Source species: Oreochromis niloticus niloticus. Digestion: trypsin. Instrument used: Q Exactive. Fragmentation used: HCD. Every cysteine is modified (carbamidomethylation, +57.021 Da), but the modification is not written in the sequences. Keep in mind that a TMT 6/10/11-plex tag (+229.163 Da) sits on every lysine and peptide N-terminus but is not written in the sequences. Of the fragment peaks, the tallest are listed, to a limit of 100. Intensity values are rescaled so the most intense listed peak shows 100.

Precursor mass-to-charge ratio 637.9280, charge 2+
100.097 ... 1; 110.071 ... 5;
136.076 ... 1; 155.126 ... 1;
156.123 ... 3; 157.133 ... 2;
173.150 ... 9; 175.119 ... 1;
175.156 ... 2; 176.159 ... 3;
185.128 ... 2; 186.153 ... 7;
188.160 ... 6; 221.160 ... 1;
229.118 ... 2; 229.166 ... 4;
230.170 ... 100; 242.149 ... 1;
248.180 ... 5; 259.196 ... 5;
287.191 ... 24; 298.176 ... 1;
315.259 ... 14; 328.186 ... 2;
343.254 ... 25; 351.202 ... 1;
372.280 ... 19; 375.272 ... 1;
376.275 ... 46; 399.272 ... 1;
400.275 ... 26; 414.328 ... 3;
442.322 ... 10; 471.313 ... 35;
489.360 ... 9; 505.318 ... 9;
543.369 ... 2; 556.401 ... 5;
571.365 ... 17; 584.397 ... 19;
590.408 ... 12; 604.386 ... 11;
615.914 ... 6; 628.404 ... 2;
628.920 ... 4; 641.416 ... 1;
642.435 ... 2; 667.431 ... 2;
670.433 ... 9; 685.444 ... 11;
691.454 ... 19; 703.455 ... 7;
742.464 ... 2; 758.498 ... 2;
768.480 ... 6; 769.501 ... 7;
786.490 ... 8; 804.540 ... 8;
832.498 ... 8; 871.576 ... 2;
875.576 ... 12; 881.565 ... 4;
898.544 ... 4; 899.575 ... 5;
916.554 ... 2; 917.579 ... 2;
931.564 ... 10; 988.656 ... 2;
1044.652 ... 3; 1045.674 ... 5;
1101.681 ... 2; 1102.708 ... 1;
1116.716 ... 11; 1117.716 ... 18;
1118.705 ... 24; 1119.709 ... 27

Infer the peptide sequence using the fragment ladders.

The precursor m/z of 637.9280 at charge 2+ translates to a neutral mass of 1273.841 Da.

The y ions, taken from the C-terminus, build up from water plus a proton (19.018):
y1 376.275: +357.257 = K(+229.16)
y2 489.360: +113.085 = L/I
y3 590.408: +101.048 = T
y4 691.454: +101.046 = T
y5 804.540: +113.086 = L/I
y6 875.576: +71.036 = A
y7 988.656: +113.080 = L/I
Remaining mass between the last y ion and MH+: 286.19 = G with the terminal +229.16

The b series goes from the N-terminus, and its starting value is a proton (1.007):
b1 287.191: +286.184 = G with the terminal +229.16
b2 400.275: +113.084 = L/I
b3 471.313: +71.038 = A
b4 584.397: +113.084 = L/I
b5 685.444: +101.047 = T
b6 786.490: +101.046 = T
b7 899.575: +113.085 = L/I
Delta mass, final b ion to full peptide (MH+ minus water): 357.26 = K(+229.16)

So the match is GIAITTIK, and its mass works out to 1273.838 Da. Note that the steps do not separate L from I.

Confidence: secure
Explained peaks: 230.170 = cleaved tag, 259.196 = a1, 287.191 = b1, 372.280 = a2, 376.275 = y1, 400.275 = b2, 471.313 = b3, 489.360 = y2, 556.401 = a4, 584.397 = b4, 590.408 = y3, 628.920 = prec-H2O 2+, 667.431 = b5-H2O, 685.444 = b5, 691.454 = y4, 758.498 = a6, 768.480 = b6-H2O, 786.490 = b6, 804.540 = y5, 871.576 = a7, 875.576 = y6, 881.565 = b7-H2O, 899.575 = b7, 988.656 = y7
Likely interfering peptide: LVEVVEK/2 at m/z 637.41, with 442.322 = b2, 505.318 = y2, 571.365 = b3, 604.386 = y3, 670.433 = b4, 703.455 = y4, 769.501 = b5, 832.498 = y5, 898.544 = b6, 931.564 = y6